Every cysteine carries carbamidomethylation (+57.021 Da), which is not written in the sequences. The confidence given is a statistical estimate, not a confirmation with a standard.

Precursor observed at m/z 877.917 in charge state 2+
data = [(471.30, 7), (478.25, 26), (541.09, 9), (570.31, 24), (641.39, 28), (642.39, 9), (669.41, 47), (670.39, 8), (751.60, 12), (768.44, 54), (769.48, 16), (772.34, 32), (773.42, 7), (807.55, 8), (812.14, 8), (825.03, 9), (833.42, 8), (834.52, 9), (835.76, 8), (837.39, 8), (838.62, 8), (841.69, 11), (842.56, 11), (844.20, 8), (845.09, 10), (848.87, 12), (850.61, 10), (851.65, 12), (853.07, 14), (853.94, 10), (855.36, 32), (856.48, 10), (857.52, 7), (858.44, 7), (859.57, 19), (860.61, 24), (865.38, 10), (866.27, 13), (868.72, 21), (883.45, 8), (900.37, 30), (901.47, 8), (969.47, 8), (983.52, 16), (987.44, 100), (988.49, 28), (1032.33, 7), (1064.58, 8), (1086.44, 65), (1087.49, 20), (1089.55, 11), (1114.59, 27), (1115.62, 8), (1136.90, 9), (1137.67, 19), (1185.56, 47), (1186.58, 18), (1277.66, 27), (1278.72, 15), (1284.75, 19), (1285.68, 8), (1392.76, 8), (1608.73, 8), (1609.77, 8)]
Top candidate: AAQEAVVVSQMYDDTK (prob. 99%)
Modified residues: none; Share of listed intensity explained: 70%; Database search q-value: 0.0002; Precursor neutral mass: 1753.819 Da; Stretches of unproven order: A2-A5, D14-T15
Peaks accounted for: 471.30 [b5], 478.25 [y4], 570.31 [b6], 641.39 [y5 or a7], 669.41 [b7], 670.39 [b7 iso1], 768.44 [b8], 769.48 [b8 iso1], 772.34 [y6], 773.42 [y6 iso1], 837.39 [b9-H2O], 842.56 [y15(2+)], 855.36 [b9], 856.48 [b9 iso1], 883.45 [y7-NH3], 900.37 [y7], 901.47 [y7 iso1], 969.47 [y8-H2O], 983.52 [b10], 987.44 [y8], 988.49 [y8 iso1], 1086.44 [y9], 1087.49 [y9 iso1], 1114.59 [b11], 1115.62 [b11 iso1], 1185.56 [y10], 1186.58 [y10 iso1], 1277.66 [b12], 1278.72 [b12 iso1], 1284.75 [y11], 1285.68 [y11 iso1], 1392.76 [b13], 1608.73 [b15], 1609.77 [b15 iso1]

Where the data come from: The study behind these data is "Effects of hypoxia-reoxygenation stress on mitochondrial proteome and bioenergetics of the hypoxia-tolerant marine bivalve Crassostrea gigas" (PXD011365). Taxon: Magallana gigas. The sample: material: gill mitochondria; extract: phosphoprotein-enriched mitochondrial proteins. Digested with trypsin. Low-resolution MS/MS; allow 0.5 m/z on fragment masses.